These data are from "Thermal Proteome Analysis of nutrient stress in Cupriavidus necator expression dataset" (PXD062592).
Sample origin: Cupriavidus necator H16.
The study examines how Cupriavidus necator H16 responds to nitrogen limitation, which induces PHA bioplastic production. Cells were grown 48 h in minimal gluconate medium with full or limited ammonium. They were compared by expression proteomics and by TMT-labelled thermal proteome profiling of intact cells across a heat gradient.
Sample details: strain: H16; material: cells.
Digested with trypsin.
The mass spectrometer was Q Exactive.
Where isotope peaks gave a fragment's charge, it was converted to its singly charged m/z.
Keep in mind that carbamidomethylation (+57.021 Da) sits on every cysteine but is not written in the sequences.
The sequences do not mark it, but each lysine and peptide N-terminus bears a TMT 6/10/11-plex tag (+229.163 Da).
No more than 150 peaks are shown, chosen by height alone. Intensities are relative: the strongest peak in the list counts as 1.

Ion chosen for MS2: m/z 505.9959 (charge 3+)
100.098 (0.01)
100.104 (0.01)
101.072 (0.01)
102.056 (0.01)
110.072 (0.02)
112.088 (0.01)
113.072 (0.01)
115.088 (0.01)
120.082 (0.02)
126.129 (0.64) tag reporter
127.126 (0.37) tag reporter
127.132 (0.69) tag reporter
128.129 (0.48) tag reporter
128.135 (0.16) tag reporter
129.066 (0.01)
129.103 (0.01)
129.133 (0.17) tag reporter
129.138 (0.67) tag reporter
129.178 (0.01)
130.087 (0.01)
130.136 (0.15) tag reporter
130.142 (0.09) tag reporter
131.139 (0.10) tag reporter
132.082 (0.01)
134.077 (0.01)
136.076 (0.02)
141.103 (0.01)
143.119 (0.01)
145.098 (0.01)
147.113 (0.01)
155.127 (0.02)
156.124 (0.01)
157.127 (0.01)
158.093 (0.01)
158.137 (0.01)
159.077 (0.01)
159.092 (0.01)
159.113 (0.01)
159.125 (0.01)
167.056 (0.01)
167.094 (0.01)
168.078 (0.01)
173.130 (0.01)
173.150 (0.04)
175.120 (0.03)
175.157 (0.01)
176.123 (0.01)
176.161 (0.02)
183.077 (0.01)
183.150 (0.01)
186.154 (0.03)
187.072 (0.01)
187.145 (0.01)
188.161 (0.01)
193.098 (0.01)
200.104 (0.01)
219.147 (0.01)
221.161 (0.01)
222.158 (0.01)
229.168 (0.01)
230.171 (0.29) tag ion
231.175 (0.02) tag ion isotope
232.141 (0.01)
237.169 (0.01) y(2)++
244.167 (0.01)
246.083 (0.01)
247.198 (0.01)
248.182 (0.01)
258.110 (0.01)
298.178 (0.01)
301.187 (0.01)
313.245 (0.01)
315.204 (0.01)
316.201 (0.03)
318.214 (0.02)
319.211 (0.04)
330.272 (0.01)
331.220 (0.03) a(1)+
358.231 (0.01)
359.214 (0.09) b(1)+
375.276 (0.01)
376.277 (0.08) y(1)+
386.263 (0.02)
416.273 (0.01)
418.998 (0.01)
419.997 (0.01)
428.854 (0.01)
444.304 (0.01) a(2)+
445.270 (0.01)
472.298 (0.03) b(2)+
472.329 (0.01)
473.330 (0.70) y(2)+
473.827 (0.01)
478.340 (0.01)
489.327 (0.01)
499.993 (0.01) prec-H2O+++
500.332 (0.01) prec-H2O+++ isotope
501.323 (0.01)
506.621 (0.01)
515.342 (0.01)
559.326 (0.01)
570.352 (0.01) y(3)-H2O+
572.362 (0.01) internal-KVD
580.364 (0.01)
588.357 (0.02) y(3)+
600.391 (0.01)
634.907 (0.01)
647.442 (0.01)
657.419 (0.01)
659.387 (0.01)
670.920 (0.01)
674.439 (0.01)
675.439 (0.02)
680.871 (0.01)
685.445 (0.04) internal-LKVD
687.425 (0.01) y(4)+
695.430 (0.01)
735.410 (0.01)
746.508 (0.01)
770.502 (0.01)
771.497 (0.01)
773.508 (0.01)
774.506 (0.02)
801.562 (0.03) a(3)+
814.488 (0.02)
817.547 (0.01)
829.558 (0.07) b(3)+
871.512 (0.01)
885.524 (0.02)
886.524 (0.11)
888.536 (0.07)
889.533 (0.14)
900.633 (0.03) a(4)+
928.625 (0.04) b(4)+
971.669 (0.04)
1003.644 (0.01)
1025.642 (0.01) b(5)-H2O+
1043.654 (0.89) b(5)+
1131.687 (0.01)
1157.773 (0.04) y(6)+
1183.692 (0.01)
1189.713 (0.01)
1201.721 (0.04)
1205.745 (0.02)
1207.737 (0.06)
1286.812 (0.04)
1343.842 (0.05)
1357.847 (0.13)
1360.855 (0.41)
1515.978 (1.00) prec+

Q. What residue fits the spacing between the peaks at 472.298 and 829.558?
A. Peak-to-peak difference 357.260; matches lysine (K) with a TMT 6/10/11-plex tag, residue mass 357.258.

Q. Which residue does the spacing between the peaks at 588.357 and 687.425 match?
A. The gap comes to 99.068. The residue that fits is valine (V), residue mass 99.068.

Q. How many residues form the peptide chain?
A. The peptide is 7 residues long.

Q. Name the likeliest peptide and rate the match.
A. {"Q[+0.9840]LKVDPK": "99%"}

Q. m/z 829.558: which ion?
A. The signal at m/z 829.558 is annotated b(3)+: the first 3 residues (QLK), charge 1+.

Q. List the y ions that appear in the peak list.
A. y1, y2, y3, y4 and y6.